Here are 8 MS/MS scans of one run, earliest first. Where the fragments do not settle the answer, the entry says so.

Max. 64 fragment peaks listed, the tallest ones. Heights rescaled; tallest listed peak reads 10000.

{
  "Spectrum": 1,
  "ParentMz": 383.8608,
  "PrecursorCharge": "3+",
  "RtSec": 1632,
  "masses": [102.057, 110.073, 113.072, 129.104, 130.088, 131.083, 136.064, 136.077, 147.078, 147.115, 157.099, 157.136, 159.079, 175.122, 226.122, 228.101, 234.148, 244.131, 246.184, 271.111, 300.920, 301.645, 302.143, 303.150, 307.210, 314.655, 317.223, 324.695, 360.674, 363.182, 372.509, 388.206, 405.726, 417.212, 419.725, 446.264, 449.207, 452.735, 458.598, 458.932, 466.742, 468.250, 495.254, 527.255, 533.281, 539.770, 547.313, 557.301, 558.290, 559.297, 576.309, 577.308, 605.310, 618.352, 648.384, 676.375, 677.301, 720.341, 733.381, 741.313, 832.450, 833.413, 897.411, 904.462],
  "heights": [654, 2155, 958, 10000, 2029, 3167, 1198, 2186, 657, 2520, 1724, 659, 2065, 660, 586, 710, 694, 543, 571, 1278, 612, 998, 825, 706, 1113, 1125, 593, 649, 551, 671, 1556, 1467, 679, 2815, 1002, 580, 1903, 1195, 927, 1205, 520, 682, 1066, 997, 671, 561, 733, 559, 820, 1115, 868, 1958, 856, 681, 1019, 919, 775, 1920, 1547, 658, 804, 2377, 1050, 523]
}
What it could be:
1. ASSAIDHAYSK (99%)
Modified residues: none | Explained intensity: 45% | Bonds covered: 9 of 10 | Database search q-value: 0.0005 | Protein: Small ribosomal subunit protein bS20 (rpsT, A0AB35G214) | Position in protein: 53-63 | Protein's organism: Leuconostoc gelidum | Termini: one end was not made by the enzyme | Stretches of unproven order: A8-Y9
Fragment annotation:
110.07 immonium H
129.10 y1-H2O
130.09 y1-NH3
131.08 a2
136.08 immonium Y
147.12 y1
159.08 b2
228.10 b3-H2O
234.15 y2
360.67 y6(2+)
417.21 y7(2+)
452.74 y8(2+)
468.25 y4
527.26 b6-H2O
539.77 y10(2+)
605.31 y5
720.34 y6
904.46 y8

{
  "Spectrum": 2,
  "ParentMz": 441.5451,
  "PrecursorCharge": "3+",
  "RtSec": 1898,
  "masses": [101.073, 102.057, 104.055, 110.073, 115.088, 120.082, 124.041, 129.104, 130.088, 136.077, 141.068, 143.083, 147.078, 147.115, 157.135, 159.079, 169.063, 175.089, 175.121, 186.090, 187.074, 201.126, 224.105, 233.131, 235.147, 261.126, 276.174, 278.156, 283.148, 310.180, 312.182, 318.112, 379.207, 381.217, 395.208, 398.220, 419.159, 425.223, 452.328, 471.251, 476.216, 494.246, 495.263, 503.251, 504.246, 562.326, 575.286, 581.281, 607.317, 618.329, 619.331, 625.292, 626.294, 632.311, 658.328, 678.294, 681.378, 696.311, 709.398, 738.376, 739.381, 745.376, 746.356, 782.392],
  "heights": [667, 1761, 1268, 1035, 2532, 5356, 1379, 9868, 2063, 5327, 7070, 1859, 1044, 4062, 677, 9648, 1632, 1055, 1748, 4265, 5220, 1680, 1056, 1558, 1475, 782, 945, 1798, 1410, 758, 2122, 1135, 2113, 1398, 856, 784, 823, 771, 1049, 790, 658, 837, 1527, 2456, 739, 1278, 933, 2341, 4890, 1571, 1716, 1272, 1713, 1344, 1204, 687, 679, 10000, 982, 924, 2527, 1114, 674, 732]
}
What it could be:
1. ANMPYTM[+15.9949]VGGHK with an M+1 precursor (98%)
Modified residues: oxidation on M7 | Explained intensity: 27% | Bonds covered: 6 of 11 | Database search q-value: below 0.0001 | Stretches of unproven order: A1-N2, P4-Y5, M7-V8, G9-H11
Fragment annotation:
104.06 immonium M
110.07 immonium H
129.10 y1-H2O
130.09 y1-NH3
136.08 immonium Y
147.12 y1
169.06 b2-NH3
186.09 b2
398.22 y4
471.25 y9-CH4SO(2+)
494.25 y9-H2O(2+)
503.25 y9(2+)
678.29 b6
681.38 y7-CH4SO
745.38 y7

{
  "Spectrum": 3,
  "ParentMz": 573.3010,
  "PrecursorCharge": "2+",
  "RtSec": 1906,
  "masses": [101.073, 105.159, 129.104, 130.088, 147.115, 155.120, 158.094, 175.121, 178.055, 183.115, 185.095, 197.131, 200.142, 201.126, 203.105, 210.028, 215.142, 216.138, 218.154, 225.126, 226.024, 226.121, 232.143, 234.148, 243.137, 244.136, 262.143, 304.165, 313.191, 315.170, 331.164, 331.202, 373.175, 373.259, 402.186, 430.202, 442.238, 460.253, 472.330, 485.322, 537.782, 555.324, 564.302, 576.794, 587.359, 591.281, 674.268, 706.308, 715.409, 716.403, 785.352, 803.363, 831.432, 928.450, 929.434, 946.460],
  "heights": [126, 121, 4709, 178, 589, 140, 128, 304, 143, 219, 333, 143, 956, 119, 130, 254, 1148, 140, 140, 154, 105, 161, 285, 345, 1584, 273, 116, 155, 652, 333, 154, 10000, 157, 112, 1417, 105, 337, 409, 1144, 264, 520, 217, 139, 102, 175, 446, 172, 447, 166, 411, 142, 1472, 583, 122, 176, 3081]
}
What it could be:
1. AKN[+0.9840]DEDVRVV (99%)
Modified residues: deamidation on N3 | Explained intensity: 22% | Bonds covered: 7 of 9 | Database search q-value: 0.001 | Protein: Stress response regulator gls24 homolog (KII88_06070, A0AB35FZJ8) | Position in protein: 164-173 | Protein's organism: Leuconostoc gelidum | Stretches of unproven order: R8-V10
Fragment annotation:
183.12 b2-NH3
200.14 b2
315.17 b3
373.26 y3
430.20 b4
472.33 y4
537.78 y9(2+)
587.36 y5
674.27 b6
716.40 y6
831.43 y7
928.45 y8-H2O
946.46 y8

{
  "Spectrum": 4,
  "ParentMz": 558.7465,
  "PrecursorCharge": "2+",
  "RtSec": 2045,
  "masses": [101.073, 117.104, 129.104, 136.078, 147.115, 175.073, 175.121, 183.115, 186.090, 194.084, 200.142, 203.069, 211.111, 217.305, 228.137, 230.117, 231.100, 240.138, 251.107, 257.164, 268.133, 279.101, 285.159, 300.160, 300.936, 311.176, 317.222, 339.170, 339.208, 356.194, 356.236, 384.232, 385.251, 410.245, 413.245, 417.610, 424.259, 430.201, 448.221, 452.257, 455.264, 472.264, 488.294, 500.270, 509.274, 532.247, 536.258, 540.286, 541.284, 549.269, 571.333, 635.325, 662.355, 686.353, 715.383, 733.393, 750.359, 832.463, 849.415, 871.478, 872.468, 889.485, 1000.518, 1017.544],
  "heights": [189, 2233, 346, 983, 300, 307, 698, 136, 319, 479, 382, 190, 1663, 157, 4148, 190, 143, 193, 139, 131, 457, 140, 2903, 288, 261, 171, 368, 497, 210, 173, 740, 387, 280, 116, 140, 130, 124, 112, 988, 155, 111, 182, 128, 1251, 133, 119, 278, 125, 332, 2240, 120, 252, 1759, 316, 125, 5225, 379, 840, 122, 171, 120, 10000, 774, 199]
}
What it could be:
1. DSYDVM[+15.9949]VDR with an M+1 precursor (70%)
Fragment annotation:
136.08 immonium Y
175.07 a2
175.12 y1
203.07 b2
536.26 y4
635.33 y5
686.35 y6-CH4SO
750.36 y6

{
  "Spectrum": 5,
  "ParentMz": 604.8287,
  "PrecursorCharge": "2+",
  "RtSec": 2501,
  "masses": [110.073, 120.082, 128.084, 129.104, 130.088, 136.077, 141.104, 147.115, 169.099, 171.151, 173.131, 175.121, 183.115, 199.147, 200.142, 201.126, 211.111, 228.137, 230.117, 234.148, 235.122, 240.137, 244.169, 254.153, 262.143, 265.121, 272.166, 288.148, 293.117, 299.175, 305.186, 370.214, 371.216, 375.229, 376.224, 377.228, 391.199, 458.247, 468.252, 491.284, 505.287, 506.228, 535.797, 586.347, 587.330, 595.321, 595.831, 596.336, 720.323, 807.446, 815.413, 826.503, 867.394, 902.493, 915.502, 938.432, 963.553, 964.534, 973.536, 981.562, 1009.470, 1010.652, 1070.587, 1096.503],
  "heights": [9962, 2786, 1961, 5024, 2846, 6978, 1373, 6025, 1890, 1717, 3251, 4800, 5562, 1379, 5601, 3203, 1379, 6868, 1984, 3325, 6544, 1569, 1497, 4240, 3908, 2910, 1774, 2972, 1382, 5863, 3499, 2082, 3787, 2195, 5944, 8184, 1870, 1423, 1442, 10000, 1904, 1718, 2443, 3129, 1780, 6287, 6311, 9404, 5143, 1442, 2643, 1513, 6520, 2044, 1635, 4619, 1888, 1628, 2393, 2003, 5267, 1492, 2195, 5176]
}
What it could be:
1. HPAALDIDIDK with an M+1 precursor (99%)
Modified residues: none | Explained intensity: 26% | Bonds covered: 6 of 10 | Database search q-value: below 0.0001 | Stretches of unproven order: A4-D8
Fragment annotation:
110.07 immonium H
129.10 y1-H2O
130.09 y1-NH3
147.12 y1
235.12 b2
240.14 PAA internal
262.14 y2
288.15 b3-H2O
375.23 y3
468.25 PAALD internal
535.80 y10(2+)
595.32 parent-H2O(2+)
815.41 b8-H2O
902.49 y8
973.54 y9
1070.59 y10

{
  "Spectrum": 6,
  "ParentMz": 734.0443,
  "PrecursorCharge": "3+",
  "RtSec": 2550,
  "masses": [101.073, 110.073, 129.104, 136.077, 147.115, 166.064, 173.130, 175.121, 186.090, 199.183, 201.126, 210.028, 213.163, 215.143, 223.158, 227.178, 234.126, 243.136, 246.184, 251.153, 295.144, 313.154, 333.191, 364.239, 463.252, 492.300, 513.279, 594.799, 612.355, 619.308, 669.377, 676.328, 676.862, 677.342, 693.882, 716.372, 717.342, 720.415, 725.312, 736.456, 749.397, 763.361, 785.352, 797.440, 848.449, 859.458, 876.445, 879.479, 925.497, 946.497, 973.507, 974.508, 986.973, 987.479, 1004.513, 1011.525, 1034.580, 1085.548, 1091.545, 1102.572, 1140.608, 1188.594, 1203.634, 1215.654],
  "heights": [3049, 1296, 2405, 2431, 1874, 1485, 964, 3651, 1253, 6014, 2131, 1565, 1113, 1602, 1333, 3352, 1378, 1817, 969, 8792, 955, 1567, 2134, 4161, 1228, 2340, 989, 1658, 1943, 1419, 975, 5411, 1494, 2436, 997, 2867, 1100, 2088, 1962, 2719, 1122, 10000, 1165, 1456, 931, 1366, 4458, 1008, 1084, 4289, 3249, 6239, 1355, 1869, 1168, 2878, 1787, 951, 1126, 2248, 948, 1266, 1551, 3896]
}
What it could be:
1. LLSYKDQYPSQLSGGMQQR with an M+1 precursor (99%)
Modified residues: none | Explained intensity: 37% | Bonds covered: 9 of 18 | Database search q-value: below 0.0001 | Stretches of unproven order: S3-Y8, G15-Q18
Fragment annotation:
101.07 immonium Q
136.08 immonium Y
175.12 y1
199.18 a2
227.18 b2
295.14 PSQ-H2O internal
313.15 PSQ internal
594.80 y11(2+)
619.31 y5
676.33 y6
763.36 y7
876.45 y8
986.97 y17(2+)
987.48 y9-NH3
1004.51 y9
1011.53 b8
1091.55 y10
1188.59 y11

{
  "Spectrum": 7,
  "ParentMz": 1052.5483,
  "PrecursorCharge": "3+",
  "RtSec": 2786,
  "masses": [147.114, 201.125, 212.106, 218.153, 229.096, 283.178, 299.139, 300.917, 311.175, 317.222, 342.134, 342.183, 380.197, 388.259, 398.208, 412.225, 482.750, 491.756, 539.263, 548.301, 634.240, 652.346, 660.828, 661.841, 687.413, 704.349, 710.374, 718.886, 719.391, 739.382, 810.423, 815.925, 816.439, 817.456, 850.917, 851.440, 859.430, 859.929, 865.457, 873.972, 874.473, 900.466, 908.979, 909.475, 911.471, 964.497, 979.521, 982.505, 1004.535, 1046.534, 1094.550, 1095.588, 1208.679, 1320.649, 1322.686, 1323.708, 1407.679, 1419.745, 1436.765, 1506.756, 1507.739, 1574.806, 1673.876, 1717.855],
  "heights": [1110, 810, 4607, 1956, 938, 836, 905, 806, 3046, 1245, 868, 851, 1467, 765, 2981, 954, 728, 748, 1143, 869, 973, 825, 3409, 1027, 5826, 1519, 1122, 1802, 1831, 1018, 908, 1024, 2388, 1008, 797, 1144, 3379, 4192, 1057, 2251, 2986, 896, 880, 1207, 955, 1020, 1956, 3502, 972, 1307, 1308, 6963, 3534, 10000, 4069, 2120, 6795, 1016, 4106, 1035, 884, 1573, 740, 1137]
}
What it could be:
1. TVVGSHGTATAIINNPNVSPEDYEPTTAVAK with an M+2 precursor (99%)
Modified residues: none | Explained intensity: 81% | Bonds covered: 18 of 30 | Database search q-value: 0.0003 | Protein: Zinc ABC transporter substrate-binding protein (KII88_05025, A0AB35FZF7) | Position in protein: 48-78 | Protein's organism: Leuconostoc gelidum | Stretches of unproven order: T1-V2, V3-T8, P16-N17, P20-E21, Y23-E24, P25-T27
Fragment annotation:
147.11 y1
201.13 b2
212.11 NP internal
218.15 y2
229.10 NN internal
311.18 PNV internal
317.22 y3
342.13 PED internal
342.18 INN internal
388.26 y4
398.21 PNVS internal
482.75 b11-H2O(2+)
491.76 b11(2+)
539.26 y10-NH3(2+)
548.30 b12(2+)
634.24 PEDYE internal
660.83 y12(2+)
687.41 y7
704.35 y13(2+)
710.37 b15-NH3(2+)
718.89 b15(2+)
719.39 b15(2+) iso1
739.38 b8
810.42 b9
815.93 b17-NH3(2+)
850.92 y16-NH3(2+)
859.43 y16(2+)
859.93 y16(2+) iso1
865.46 b18-NH3(2+)
873.97 b18(2+)
874.47 b18(2+) iso1
908.98 b19-NH3(2+)
909.48 b19-NH3(2+) iso1
911.47 b10
964.50 b11-H2O
979.52 y9
982.51 b11
1094.55 y10
1095.59 b12
1208.68 b13
1320.65 y12
1407.68 y13
1419.75 b15-NH3
1436.77 b15
1506.76 y14
1717.86 y16

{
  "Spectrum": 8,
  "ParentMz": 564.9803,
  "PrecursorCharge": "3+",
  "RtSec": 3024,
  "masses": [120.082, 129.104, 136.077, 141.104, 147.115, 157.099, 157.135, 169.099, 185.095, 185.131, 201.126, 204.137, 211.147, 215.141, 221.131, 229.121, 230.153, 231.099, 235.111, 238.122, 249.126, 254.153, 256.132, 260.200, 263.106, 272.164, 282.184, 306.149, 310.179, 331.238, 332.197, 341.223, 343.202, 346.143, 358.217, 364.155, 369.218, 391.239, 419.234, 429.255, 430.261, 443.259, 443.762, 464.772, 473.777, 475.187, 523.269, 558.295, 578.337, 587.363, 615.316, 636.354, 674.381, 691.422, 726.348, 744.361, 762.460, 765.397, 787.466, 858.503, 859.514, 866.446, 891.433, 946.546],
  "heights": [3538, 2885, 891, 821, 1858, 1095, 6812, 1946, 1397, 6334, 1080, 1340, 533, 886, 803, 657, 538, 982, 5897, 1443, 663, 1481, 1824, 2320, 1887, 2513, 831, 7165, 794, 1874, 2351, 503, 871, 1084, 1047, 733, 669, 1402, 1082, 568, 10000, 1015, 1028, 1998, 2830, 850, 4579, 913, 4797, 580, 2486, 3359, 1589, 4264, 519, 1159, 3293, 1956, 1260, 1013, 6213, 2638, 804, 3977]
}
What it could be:
1. TKPLFITFEGPEGAGK with an M+1 precursor (90%)
Modified residues: none | Explained intensity: 14% | Bonds covered: 9 of 15 | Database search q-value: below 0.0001 | Stretches of unproven order: T1-K2, P3-F5, I6-T7, P11-E12, G13-A14
Fragment annotation:
120.08 immonium F
129.10 y1-H2O
147.12 y1
204.14 y2
230.15 b2
310.18 b3-NH3
332.20 y4
558.30 y6
587.36 b5
615.32 y7
726.35 y8-H2O
744.36 y8
891.43 y9

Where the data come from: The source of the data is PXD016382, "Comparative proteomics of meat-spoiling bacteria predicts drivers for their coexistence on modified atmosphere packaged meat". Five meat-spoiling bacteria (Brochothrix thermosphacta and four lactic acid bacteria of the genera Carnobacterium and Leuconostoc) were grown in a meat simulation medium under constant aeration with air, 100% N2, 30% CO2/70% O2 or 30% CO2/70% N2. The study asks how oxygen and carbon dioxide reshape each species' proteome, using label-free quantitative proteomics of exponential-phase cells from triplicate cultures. Sample conditions: material: bacterial cells; medium: meat simulation medium; time: exponential growth phase. Protease used: trypsin. Instrument = Q Exactive HF-X; fragmentation = HCD.